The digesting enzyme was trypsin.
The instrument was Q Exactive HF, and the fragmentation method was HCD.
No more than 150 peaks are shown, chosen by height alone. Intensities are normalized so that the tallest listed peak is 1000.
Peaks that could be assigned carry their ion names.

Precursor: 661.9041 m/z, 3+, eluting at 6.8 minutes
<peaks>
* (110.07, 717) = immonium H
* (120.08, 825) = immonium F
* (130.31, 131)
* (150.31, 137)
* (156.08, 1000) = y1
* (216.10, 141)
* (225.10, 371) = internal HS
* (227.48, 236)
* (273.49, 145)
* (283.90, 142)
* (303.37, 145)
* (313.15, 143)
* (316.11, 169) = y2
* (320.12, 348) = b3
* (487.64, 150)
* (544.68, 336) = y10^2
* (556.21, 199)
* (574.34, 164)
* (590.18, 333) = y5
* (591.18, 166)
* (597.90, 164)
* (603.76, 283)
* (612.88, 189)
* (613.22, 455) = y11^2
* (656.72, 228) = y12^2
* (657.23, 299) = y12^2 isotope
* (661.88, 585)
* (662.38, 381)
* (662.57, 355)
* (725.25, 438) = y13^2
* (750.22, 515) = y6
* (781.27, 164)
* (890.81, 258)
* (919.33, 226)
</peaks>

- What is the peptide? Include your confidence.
  * FGDSQHSHSGGHC(+57.02)GGC(+57.02)C(+57.02)H - 0.99

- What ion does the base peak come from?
  m/z 156.08 is labelled y1, which refers to the last residue (H), charge 1+.